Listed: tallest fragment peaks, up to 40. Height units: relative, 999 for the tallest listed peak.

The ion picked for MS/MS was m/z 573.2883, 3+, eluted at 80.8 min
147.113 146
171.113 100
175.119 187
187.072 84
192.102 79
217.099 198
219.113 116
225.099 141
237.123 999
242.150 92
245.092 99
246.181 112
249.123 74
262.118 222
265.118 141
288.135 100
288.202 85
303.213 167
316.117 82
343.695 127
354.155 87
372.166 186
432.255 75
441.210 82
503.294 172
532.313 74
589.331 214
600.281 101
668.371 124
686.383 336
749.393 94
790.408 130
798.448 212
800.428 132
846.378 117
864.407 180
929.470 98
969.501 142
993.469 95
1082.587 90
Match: TYFSHID[Dehydrated]VSPGSAQVK 0.80; alternatively TYFSHIDVS[Dehydrated]PGSAQVK 0.05
These differ only in where the modification sits.
Precursor neutral mass: 1716.843 Da
Ion assignments (best match): 147.113 = y(1), 225.099 = SH internal, 237.123 = a(2), 246.181 = y(2), 265.118 = b(2), 343.695 = y(7)^2, 354.155 = FSH-H2O internal, 372.166 = FSH internal, 441.210 = PGSAQ internal, 532.313 = y(5), 589.331 = y(6), 668.371 = y(7)-H2O, 686.383 = y(7), 846.378 = b(7), 969.501 = y(10), 1082.587 = y(11)

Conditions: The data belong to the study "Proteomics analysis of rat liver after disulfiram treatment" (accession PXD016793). Organism: Rattus norvegicus. Sample conditions: strain: Sprague-Dawley; material: liver; treatment: disulfiram; dose: 100 mg/kg body weight; medium: standard diet; time: 12 weeks. Cleaved with trypsin. Fragmentation was carried out by HCD, with Q Exactive as the instrument.